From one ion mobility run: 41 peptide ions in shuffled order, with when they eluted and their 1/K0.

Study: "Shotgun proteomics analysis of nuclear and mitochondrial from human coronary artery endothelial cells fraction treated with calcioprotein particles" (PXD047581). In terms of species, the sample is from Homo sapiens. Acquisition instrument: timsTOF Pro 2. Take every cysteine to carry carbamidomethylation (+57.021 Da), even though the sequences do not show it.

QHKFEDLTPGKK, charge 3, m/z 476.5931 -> 1/K0 0.771, RT 8.0 min
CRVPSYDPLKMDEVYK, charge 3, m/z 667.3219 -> 1/K0 0.913, RT 26.9 min
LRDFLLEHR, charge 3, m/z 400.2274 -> 1/K0 0.732, RT 17.3 min
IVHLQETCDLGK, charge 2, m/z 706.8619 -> 1/K0 0.998, RT 15.4 min
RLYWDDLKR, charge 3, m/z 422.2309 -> 1/K0 0.737, RT 17.0 min
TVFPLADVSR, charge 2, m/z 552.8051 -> 1/K0 0.867, RT 31.3 min
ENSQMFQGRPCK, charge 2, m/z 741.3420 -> 1/K0 0.988, RT 9.2 min
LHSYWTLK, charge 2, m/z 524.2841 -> 1/K0 0.883, RT 9.3 min
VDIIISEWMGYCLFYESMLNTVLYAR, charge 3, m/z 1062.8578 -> 1/K0 1.202, RT 54.6 min
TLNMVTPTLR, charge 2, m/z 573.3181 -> 1/K0 0.896, RT 27.2 min
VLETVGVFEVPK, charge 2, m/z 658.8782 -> 1/K0 1.023, RT 37.2 min
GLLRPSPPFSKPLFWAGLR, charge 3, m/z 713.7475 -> 1/K0 0.906, RT 42.9 min
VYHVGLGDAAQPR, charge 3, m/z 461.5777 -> 1/K0 0.774, RT 15.1 min
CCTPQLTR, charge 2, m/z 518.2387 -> 1/K0 0.842, RT 10.3 min
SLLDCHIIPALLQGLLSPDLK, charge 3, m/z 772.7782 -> 1/K0 0.894, RT 53.7 min
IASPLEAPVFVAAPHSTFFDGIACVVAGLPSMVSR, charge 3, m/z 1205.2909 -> 1/K0 1.185, RT 53.7 min
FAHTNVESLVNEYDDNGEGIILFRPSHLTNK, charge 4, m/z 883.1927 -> 1/K0 1.013, RT 42.0 min
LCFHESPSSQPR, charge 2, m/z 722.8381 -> 1/K0 0.973, RT 10.9 min
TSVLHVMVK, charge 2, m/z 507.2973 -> 1/K0 0.860, RT 15.9 min
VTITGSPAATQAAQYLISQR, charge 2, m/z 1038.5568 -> 1/K0 1.217, RT 39.2 min
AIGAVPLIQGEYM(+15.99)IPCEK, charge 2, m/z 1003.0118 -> 1/K0 1.212, RT 40.9 min
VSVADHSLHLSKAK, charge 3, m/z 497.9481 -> 1/K0 0.784, RT 9.7 min
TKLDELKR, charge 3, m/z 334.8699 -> 1/K0 0.700, RT 7.9 min
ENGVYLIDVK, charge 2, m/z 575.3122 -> 1/K0 0.906, RT 28.8 min
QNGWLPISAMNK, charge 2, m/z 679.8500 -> 1/K0 0.965, RT 34.5 min
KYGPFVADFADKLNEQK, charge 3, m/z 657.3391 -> 1/K0 0.892, RT 29.7 min
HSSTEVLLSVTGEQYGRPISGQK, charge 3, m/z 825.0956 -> 1/K0 1.078, RT 26.4 min
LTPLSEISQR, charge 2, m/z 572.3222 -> 1/K0 0.901, RT 23.5 min
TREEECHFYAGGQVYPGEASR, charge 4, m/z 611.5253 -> 1/K0 0.915, RT 16.7 min
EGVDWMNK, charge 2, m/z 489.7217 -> 1/K0 0.805, RT 18.2 min
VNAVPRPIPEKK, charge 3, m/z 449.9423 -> 1/K0 0.749, RT 9.3 min
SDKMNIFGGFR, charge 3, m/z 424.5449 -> 1/K0 0.744, RT 27.7 min
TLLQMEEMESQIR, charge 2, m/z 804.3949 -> 1/K0 1.047, RT 35.9 min
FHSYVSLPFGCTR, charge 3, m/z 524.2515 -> 1/K0 0.810, RT 32.0 min
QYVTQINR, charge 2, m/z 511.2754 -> 1/K0 0.849, RT 13.1 min
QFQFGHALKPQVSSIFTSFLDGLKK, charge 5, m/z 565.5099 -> 1/K0 0.898, RT 48.4 min
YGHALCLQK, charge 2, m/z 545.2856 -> 1/K0 0.875, RT 10.2 min
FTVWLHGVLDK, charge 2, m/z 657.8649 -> 1/K0 0.970, RT 36.1 min
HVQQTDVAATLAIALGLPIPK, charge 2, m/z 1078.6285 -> 1/K0 1.231, RT 51.2 min
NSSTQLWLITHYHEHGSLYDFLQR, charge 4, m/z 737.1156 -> 1/K0 0.916, RT 41.5 min
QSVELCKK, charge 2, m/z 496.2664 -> 1/K0 0.843, RT 7.4 min